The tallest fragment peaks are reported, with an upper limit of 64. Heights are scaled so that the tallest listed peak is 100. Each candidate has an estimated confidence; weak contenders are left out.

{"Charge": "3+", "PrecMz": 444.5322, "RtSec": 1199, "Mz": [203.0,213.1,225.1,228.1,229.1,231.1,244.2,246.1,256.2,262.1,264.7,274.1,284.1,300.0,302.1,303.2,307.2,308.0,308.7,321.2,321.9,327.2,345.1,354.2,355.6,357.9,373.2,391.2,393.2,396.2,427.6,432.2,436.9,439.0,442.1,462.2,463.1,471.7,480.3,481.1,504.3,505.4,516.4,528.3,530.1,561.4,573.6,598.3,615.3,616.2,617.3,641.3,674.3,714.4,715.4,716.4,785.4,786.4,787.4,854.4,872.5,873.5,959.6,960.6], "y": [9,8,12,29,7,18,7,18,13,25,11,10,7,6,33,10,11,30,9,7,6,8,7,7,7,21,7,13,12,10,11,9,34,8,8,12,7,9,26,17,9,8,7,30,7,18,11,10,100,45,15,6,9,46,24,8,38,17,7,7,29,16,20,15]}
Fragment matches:
- y2 +SR, 262.1
- y3 +E, 391.2
- y4 +H, 528.3
- y4 2+, 264.7
- y5 +S, 615.3
- y6 +V, 714.4
- y6 2+, 357.9
- y7 +A, 785.4
- y7 2+, 393.2
- y8 +S, 872.5
- y8 2+, 436.9
- y9 +S, 959.6
- y9 2+, 480.3
- y11 2+ +DA, 573.6
- b3 +ADD, 302.1
- y2-H2O, 244.2
- y5-NH3, 598.3
- y8-H2O, 854.4
- b3-H2O, 284.1
- b10-H2O 2+, 462.2
- a4, 345.1
- a5, 432.2
- b6 2+ or a3, 274.1
- y5 M+1, 616.2
- y6 M+1, 715.4
- y7 M+1, 786.4
- y8 M+1, 873.5
- y9 M+1, 960.6
Peptide call: ADDASSAVSHESR
P(correct): 0.99
Formula: C51H82N18O24

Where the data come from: Sample: Arabidopsis thaliana. Conditions of this sample: genotype: DCS6 overexpression (YFP tag); treatment: immunoprecipitation bait DCS6 (YFP tag). Enzyme used for proteolysis: trypsin. Setup: Orbitrap Fusion, HCD. Low-resolution MS/MS; allow 0.5 m/z on fragment masses.